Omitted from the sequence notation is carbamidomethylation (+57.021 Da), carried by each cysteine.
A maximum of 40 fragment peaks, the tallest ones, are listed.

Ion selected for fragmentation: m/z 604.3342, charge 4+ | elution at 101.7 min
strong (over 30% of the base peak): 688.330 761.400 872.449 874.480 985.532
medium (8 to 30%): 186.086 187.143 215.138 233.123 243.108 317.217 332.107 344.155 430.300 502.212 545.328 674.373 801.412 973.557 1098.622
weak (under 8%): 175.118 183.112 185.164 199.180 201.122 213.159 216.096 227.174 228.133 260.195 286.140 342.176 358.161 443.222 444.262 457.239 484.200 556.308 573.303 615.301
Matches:
1. KAMLEDIAILTGGQVISEDLGIK - 0.99
Modified residues: none
Formula: C106H184N26O35S
Order taken from the database: K1-L4, T11-Q14, I22-K23
Interpreted peaks: 183.112 [b2-NH3], 185.164 [internal VI-CO], 186.086 [internal GQ], 187.143 [internal LT-CO], 199.180 [internal IL-CO], 201.122 [internal IS], 213.159 [internal VI], 215.138 [internal LT], 216.096 [internal TGG], 227.174 [internal IL], 228.133 [internal QV], 243.108 [internal GGQ], 260.195 [y2], 286.140 [internal DLG], 317.217 [y3], 332.107 [internal SED], 342.176 [internal GGQV], 344.155 [internal TGGQ], 358.161 [internal LED], 430.300 [y4], 444.262 [b4], 545.328 [y5], 573.303 [b5], 674.373 [y6], 688.330 [b6], 761.400 [y7], 801.412 [b7], 872.449 [b8], 874.480 [y8], 973.557 [y9], 985.532 [b9], 1098.622 [b10]

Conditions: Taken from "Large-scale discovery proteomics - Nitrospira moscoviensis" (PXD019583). The origin of the sample is Nitrospira moscoviensis. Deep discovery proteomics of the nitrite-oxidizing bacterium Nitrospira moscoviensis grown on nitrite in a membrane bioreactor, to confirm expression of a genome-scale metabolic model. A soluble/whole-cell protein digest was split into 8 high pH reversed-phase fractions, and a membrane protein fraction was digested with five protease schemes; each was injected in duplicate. Conditions of this sample: run type: fraction series; strain: M-1; genome: NZ_CP011801.1; material: cells; medium: NOB mineral salts medium with nitrite; setting: membrane bioreactor, steady state; extract: soluble protein fraction, high pH reversed-phase fractionated; fraction: high pH fraction 6. Digestion: trypsin. The mass spectrometer was Q Exactive.